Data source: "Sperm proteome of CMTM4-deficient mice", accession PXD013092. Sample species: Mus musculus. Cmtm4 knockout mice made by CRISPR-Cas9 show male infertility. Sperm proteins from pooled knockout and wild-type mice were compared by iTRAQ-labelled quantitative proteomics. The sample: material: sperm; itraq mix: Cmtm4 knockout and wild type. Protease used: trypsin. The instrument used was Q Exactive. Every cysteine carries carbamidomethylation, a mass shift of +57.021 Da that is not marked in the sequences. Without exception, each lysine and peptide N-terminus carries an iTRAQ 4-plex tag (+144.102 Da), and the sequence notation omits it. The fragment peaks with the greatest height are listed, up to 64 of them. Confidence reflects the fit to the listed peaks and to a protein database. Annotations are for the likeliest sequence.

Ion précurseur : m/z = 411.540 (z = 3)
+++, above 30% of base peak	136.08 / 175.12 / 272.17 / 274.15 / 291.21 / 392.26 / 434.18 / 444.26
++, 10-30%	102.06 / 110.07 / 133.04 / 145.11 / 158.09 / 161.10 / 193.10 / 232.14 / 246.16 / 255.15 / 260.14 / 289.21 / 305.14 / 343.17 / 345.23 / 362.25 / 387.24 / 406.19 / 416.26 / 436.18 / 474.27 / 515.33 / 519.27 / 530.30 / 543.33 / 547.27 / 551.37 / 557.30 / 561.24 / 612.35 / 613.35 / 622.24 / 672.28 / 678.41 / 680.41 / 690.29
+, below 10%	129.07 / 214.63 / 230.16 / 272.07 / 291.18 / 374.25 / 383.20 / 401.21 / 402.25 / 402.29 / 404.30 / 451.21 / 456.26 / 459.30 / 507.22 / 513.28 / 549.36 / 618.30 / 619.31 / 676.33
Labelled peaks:
102.06 → immonium E
133.04 → immonium C(cam)
145.11 → tag ion
158.09 → y1-NH3
175.12 → y1
246.16 → a1
255.15 → y2-NH3
272.17 → y2
274.15 → b1
383.20 → y3-H2O
387.24 → b2
401.21 → y3
416.26 → a3
444.26 → b3
515.33 → a4
543.33 → b4
561.24 → y4
672.28 → y5-H2O
690.29 → y5
Assignment: ELGVECEPR 99%
PTMs: only the fixed ones | Elemental formula: C48[13C]3H85N14[15N]O18S | Theoretical neutral mass: 1231.5989 Da | Explained intensity: 41% | Bonds covered: 8 of 8 | Observed mass: 1231.598 Da | Residues the ladder does not order: none